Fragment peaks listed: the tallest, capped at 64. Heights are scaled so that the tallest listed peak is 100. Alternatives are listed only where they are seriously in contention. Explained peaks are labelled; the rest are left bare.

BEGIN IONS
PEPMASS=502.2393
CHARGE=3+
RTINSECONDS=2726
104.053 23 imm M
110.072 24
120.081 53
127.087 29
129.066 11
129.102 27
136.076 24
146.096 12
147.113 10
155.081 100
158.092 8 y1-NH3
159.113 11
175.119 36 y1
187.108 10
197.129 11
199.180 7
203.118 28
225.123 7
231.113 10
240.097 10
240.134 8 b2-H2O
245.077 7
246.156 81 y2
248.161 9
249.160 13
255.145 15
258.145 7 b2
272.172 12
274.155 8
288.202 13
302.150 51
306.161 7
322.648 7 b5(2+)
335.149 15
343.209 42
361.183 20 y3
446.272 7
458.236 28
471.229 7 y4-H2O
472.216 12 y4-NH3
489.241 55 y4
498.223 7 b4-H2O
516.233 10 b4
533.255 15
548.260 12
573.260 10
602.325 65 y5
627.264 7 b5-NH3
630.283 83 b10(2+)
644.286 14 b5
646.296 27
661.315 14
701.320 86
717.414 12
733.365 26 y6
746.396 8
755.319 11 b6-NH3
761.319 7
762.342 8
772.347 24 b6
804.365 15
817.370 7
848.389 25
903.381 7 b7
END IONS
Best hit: KEEEQQMLQDAR, probability 0.99
Modifications: none
Formula: C60H101N19O24S
Theoretical neutral mass: 1503.6988 Da
Matched intensity: 38%
Bond coverage: 9 of 11
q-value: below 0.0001
Source protein: Protein phosphatase 1 regulatory subunit 12B (Ppp1r12b, Q8BG95)
Taxon: Mus musculus
Order not fixed by the main ion series: K1-E2

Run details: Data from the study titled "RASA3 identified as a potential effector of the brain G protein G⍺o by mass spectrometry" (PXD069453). Biological source: Mus musculus. Conditions of this sample: material: whole brain lysate immunoprecipitate; treatment: control IgG IP; extract: gel plug in-gel tryptic digest. The protease used was trypsin. The data come from Q Exactive Plus.